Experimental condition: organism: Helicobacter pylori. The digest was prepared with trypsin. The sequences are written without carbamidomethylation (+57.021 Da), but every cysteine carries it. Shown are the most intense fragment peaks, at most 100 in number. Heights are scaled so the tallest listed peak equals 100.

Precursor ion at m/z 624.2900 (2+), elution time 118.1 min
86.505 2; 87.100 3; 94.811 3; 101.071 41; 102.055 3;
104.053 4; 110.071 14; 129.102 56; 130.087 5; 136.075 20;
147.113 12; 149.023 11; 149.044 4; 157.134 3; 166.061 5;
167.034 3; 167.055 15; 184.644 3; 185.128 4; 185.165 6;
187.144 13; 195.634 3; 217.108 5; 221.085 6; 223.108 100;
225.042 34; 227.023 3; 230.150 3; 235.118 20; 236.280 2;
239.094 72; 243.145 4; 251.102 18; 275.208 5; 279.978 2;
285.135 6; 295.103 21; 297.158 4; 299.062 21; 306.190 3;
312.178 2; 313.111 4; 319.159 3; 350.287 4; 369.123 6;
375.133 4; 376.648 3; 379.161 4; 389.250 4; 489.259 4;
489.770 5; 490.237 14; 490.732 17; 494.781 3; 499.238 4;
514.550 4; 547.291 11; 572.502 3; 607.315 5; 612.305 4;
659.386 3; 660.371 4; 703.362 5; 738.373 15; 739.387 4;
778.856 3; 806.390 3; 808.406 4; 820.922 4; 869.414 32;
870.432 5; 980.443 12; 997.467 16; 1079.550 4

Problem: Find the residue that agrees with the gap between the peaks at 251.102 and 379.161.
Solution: gap=128.059; residue=glutamine (Q); residue mass=128.059

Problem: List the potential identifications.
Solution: SYQMDYANKK
Chance of being right: 99%

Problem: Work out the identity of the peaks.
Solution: a2 at 223.108, y1-H2O at 129.102, Imm-Q at 101.071, y7 at 869.414, Imm-Y at 136.075, b2 at 251.102, y8-NH3++ at 490.732, y8 at 997.467, y6 at 738.373, y8-H2O++ at 490.237, y8-NH3 at 980.443, y1 at 147.113, y2 at 275.208, y1-NH3 at 130.087, QMD internal at 375.133, y8++ at 499.238, Imm-M at 104.053, b3 at 379.161, y3 at 389.250, y5++ at 312.178

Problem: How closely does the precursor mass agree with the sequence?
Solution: The error is +0.2 ppm relative to the theoretical m/z of 624.2899.

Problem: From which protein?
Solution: Delta-aminolevulinic acid dehydratase (BIZ48_00215, A0A1Q9JAW5, Helicobacter pylori), residues 217 to 226; number of other genes with the same peptide: 4.

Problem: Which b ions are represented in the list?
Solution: b2 and b3.

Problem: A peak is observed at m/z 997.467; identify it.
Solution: For m/z 997.467, the assignment is y8: the last 8 residues (QMDYANKK), charge 1+.